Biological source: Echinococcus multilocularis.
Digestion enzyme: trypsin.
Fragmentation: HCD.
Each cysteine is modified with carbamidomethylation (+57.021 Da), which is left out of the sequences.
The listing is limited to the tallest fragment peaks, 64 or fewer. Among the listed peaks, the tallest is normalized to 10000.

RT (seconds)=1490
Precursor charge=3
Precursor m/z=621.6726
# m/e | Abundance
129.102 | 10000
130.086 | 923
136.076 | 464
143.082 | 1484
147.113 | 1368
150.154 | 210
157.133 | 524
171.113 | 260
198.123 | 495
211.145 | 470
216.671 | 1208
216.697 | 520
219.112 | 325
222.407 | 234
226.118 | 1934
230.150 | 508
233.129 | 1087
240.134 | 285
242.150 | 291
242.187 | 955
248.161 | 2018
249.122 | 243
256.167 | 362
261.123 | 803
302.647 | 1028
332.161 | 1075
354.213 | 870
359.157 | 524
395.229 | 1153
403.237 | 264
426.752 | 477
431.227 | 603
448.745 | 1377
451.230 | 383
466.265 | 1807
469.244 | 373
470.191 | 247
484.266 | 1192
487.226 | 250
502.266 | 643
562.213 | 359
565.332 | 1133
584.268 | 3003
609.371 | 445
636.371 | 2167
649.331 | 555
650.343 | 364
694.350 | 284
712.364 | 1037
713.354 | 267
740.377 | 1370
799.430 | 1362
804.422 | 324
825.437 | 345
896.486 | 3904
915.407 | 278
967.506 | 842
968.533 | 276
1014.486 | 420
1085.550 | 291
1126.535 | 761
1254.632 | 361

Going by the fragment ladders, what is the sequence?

With a charge of 3+, the precursor at m/z 621.6726 amounts to 1861.996 Da as a neutral molecule.

y ladder, starting at 19.018 for water plus a proton, read from the C-terminus:
y1 147.113: +128.095 = K
y2 248.161: +101.048 = T
y3 395.229: +147.068 = F
y4 466.265: +71.036 = A
y5 565.332: +99.067 = V
y6 636.371: +71.039 = A
y7 799.430: +163.059 = Y
y8 896.486: +97.056 = P
y10 1126.535: +230.049 = a gap consistent with D + D
y11 1254.632: +128.097 = K
Step from the last y ion to MH+: 608.37 = a gap of unknown composition

In the b series, reading runs from the N-terminus and begins at a proton (1.007):
b2 143.082: +142.075 = a gap consistent with A + A
b3 256.167: +113.085 = L/I
b? 609.371: +353.204 = a gap of unknown composition
b? 967.506: +358.135 = a gap of unknown composition

Reading, N- to C-terminus: [gap 142.075]L[gap 353.204]K[gap 230.049]PYAVAFTK (unresolved stretches are given as masses). Mass does not tell L from I, so L stands for either.

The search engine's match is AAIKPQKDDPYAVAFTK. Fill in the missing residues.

142.075 Da is AA, whose residues add up to 142.074.
353.204 Da is KPQ, whose residues add up to 353.206.
230.049 Da is DD, whose residues add up to 230.054.
The peptide's calculated mass is 1861.994 Da.

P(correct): 0.99
Labelled peaks: 129.10 (y1-H2O); 130.09 (y1-NH3); 136.08 (Imm-Y); 143.08 (b2); 147.11 (y1); 171.11 (int. AV); 198.12 (int. PQ-CO); 219.11 (int. AF); 226.12 (int. PQ); 230.15 (y2-H2O); 233.13 (int. PY-CO); 242.15 (int. AVA); 242.19 (int. IK); 248.16 (y2); 249.12 (int. FT); 256.17 (b3); 261.12 (int. PY); 332.16 (int. PYA); 354.21 (int. KPQ); 359.16 (int. KDD); 395.23 (y3); 426.75 (b8²⁺); 431.23 (int. PYAV); 448.75 (y8²⁺); 466.27 (y4); 469.24 (int. PQKD); 484.27 (b9²⁺); 502.27 (int. PYAVA); 565.33 (y5); 584.27 (int. PQKDD); 609.37 (b6); 636.37 (y6); 649.33 (int. PYAVAF); 740.38 (y13²⁺); 799.43 (y7); 804.42 (y14²⁺); 896.49 (y8); 967.51 (b9); 1126.54 (y10); 1254.63 (y11)